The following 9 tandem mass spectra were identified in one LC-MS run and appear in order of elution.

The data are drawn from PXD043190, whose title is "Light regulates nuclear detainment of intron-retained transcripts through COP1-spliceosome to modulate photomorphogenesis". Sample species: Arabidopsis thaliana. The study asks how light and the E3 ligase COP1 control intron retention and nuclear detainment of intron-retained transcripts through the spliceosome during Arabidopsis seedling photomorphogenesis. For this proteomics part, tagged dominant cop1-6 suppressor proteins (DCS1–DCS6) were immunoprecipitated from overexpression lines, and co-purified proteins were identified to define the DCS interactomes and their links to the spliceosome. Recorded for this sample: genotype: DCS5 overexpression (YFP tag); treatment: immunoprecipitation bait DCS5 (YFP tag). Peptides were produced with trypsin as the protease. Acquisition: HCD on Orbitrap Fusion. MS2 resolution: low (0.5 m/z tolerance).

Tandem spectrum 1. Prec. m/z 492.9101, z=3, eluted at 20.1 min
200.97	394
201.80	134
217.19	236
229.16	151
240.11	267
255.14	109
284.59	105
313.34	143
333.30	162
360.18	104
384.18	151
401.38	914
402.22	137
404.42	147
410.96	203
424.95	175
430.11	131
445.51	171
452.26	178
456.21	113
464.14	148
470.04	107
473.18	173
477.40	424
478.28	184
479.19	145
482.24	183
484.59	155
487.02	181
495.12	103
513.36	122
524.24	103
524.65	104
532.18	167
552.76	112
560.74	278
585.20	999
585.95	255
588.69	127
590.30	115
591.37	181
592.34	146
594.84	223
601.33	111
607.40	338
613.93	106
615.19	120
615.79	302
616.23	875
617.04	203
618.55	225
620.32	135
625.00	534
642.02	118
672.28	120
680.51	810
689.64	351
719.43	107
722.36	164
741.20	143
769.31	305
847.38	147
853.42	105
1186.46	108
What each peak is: a2 200.97 | b2 229.16 | y3 333.30 | y7²⁺ 360.18 | y5 477.40 | y5 iso1 478.28 | y9²⁺ 482.24 | precursor-H2O³⁺ 487.02 | y10²⁺ 532.18 | y11²⁺ 560.74 | y6 590.30 | b12²⁺ 601.33 | y12²⁺ 625.00 | y13-H2O²⁺ 680.51 | y13²⁺ 689.64 | y7 719.43 | y8 847.38
Call: VEQGTDKEIGSGEK (prob. 99%)

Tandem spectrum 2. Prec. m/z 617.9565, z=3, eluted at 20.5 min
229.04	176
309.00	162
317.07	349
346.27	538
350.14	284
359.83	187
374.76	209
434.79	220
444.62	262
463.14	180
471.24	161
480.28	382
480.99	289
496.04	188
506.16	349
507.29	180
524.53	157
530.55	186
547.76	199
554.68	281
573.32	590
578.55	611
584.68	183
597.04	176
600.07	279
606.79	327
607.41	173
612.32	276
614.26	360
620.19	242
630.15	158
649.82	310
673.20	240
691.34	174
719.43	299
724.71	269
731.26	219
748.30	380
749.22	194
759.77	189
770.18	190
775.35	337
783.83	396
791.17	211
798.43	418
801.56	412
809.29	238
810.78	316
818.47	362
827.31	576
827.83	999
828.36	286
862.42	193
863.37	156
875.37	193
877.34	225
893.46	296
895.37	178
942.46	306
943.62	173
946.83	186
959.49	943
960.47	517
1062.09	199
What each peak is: b7²⁺ 346.27 | y6²⁺ 374.76 | y8²⁺ 480.28 | b10²⁺ 496.04 | y4 506.16 | precursor-H2O³⁺ 612.32 | y5 620.19 | y11²⁺ 649.82 | b7-H2O 673.20 | b7 691.34 | b14²⁺ 724.71 | y6-NH3 731.26 | y6 748.30 | y6 iso1 749.22 | y14²⁺ 783.83 | y15²⁺ 827.83 | y7 862.42 | b9 893.46 | y8 959.49 | y8 iso1 960.47
Call: TPSGPNHTTPNQNTETR (prob. 99%)

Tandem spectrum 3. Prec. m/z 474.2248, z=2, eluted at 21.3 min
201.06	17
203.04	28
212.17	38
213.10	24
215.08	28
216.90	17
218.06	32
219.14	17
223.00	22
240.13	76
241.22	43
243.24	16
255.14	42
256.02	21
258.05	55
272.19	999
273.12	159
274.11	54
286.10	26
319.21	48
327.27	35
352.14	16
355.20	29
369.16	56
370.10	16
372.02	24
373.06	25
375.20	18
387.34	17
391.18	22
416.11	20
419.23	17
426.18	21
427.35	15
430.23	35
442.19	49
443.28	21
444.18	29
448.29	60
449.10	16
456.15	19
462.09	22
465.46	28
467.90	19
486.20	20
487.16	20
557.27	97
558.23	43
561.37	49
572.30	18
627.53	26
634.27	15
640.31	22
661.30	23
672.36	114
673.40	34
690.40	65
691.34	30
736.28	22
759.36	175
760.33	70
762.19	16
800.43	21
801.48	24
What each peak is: y2-NH3 255.14 | b3-H2O 258.05 | y2 272.19 | y3-H2O 369.16 | b4-H2O 373.06 | b4 391.18 | b5-H2O 444.18 | y5 557.27 | y5 iso1 558.23 | b6 561.37 | y6 672.36 | y6 iso1 673.40 | y7 759.36 | y7 iso1 760.33
Call: STSDAVDPR (prob. 99%)

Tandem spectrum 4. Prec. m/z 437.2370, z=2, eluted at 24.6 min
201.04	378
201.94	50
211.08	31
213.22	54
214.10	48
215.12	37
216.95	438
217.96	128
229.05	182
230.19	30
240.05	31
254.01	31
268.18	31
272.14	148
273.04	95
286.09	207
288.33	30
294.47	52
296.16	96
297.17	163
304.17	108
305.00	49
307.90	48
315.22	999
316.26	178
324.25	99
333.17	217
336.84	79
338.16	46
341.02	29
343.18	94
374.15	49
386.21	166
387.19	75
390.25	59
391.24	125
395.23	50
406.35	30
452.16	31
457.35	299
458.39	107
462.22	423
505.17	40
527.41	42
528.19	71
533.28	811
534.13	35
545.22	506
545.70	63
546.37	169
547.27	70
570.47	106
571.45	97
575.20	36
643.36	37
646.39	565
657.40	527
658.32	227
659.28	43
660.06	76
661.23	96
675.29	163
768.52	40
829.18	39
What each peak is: b2 216.95 | b3-H2O 286.09 | y3-H2O 297.17 | b3 304.17 | y3 315.22 | y4 386.21 | y5 457.35 | y5 iso1 458.39 | y6 570.47 | y7 657.40 | y7 iso1 658.32 | y8-H2O 768.52
Call: SESIAAPAK (prob. 95%)

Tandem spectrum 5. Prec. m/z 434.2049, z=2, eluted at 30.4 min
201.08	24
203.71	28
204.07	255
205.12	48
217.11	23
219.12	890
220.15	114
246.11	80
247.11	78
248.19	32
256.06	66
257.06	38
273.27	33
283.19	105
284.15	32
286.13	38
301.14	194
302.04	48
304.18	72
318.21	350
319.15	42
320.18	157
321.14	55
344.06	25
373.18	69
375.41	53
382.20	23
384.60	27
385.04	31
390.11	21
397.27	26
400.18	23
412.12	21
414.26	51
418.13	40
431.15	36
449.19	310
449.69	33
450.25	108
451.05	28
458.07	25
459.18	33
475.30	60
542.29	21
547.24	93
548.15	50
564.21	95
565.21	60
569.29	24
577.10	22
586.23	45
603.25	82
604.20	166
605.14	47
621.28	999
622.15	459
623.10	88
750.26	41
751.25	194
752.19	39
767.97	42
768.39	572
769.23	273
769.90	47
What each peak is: y2 204.07 | a2 219.12 | b3-H2O 286.13 | y3-NH3 301.14 | b3 304.18 | y3 318.21 | y4 449.19 | y5-NH3 547.24 | y5 564.21 | y6-H2O 603.25 | y6-NH3 604.20 | y6-NH3 iso1 605.14 | y6 621.28 | y6 iso1 622.15 | y7-NH3 751.25 | y7-NH3 iso1 752.19 | y7 768.39 | y7 iso1 769.23
Call: VFGDMNGK (prob. 99%)

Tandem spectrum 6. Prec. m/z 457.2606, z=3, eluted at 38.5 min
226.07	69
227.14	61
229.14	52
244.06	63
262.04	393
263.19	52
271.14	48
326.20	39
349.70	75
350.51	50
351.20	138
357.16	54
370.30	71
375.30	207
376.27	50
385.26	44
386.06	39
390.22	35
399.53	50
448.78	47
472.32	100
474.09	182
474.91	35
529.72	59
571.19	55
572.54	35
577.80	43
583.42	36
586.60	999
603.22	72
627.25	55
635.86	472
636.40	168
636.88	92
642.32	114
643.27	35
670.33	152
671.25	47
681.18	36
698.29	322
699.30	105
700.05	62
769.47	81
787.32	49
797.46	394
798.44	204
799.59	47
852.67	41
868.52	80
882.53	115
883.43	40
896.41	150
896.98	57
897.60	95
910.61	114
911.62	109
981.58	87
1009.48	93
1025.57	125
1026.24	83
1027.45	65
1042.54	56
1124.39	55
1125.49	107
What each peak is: y2-H2O 244.06 | y2 262.04 | y6²⁺ 351.20 | y3-H2O 357.16 | y3 or b7-H2O²⁺ 375.30 | b8²⁺ 448.78 | y4 474.09 | y4 iso1 474.91 | y9²⁺ 529.72 | b5 583.42 | y10²⁺ 586.60 | y11²⁺ 635.86 | b6 670.33 | b6 iso1 671.25 | y7 787.32 | b8 896.41
Call: VVIRDSPEVLDK (prob. 99%)

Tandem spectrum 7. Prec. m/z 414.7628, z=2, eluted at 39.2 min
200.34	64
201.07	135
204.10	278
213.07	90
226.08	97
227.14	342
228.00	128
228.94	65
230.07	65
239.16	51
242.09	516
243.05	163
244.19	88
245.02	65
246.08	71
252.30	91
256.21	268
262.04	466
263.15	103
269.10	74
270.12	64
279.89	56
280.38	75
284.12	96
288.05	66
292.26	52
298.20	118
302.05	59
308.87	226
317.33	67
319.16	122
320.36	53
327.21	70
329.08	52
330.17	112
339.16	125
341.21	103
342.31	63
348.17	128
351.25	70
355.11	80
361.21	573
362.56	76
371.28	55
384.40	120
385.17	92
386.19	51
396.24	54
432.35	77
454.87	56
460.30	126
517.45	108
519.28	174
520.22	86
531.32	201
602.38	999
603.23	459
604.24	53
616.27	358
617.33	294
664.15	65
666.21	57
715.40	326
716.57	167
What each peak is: b2 227.14 | y2 262.04 | b3 298.20 | a4 341.21 | b4-H2O 351.25 | y3 361.21 | y4 460.30 | y5 531.32 | y6 602.38 | y6 iso1 603.23 | y7 715.40 | y7 iso1 716.57
Call: LLAAVVDK (prob. 99%)

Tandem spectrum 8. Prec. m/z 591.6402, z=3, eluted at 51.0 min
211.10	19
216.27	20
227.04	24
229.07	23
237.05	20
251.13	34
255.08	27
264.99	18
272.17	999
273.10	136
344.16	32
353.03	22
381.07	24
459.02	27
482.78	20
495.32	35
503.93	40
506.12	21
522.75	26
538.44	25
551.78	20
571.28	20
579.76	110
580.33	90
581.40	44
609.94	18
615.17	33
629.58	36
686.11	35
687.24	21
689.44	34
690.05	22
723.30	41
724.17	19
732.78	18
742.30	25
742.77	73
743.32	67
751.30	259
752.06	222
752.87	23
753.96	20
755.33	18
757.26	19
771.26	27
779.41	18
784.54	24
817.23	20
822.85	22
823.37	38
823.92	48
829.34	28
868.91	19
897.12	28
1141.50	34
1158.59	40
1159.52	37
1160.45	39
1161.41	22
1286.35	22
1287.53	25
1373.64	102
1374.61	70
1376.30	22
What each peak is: y2-NH3 255.08 | y2 272.17 | b3 344.16 | b9²⁺ 579.76 | y5 615.17 | b12²⁺ 751.30 | y13²⁺ 822.85 | b9 1158.59
Call: KSQWRPLFDVEDPR (prob. 99%)

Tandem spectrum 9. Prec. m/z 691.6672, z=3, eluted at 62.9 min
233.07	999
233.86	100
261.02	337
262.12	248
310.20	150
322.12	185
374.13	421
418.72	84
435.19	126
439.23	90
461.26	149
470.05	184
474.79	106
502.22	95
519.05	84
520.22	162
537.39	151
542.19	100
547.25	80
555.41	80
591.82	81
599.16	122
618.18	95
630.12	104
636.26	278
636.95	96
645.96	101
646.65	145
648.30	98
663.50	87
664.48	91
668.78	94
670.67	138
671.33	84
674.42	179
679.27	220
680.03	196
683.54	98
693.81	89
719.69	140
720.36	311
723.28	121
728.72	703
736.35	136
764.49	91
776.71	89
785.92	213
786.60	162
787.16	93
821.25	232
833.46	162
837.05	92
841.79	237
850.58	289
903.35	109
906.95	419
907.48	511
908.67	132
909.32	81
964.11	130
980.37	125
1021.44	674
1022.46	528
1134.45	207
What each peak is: a2 233.07 | b2 261.02 | y2 262.12 | b3 374.13 | y4-H2O or y9-H2O²⁺ 502.22 | y4 520.22 | b10²⁺ 555.41 | b5 618.18 | y11²⁺ 636.26 | y6 720.36 | y13²⁺ 728.72 | y14²⁺ 785.92 | y7 833.46 | y15²⁺ 850.58 | b17²⁺ 964.11 | y9 1021.44 | y9 iso1 1022.46 | y10 1134.45
Call: M(+15.99)LLEDPSHIGMISLEEDK (prob. 95%)